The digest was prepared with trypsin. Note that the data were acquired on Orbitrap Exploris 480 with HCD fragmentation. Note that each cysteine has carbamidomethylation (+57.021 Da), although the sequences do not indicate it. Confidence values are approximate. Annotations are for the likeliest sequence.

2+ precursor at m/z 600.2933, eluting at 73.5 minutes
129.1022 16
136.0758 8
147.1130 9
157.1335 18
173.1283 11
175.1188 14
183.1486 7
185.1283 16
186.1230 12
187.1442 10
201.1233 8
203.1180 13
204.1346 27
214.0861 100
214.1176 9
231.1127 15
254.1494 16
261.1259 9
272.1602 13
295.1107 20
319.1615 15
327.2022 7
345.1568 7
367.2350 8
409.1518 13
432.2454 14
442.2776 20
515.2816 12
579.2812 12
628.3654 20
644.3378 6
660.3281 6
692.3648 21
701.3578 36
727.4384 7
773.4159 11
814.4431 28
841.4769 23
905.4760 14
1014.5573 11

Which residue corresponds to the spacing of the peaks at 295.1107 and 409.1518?
The gap is 114.0411, which matches asparagine (N), residue mass 114.0429.

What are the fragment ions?
147.11 is y1+; 204.13 is y2+; 319.16 is y3+; 432.25 is y4+; 579.28 is y5+; 692.36 is y6+; 905.48 is y8+; 295.11 is b2+; 409.15 is b3+; 129.10 is y1-H2O+; 186.12 is y2-H2O+; 515.28 is y5-CH4SO+; 628.37 is y6-CH4SO+; 727.44 is y7-CH4SO+; 773.42 is y7-H2O+; 841.48 is y8-CH4SO+; 231.11 is b2-CH4SO+; 345.16 is b3-CH4SO+; 327.20 is internal NVL

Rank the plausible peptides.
{"FM[Oxidation]NVLM[Oxidation]LDGK": "very high, 99%"}
Further peaks fit a co-eluting peptide: ALSIIGSDAPVR [z=2] - 175.12 is y1+; 185.13 is b2+; 272.16 is b3+; 442.28 is y4+; 644.34 is y6+; 701.36 is y7+; 814.44 is y8+; 1014.56 is y10+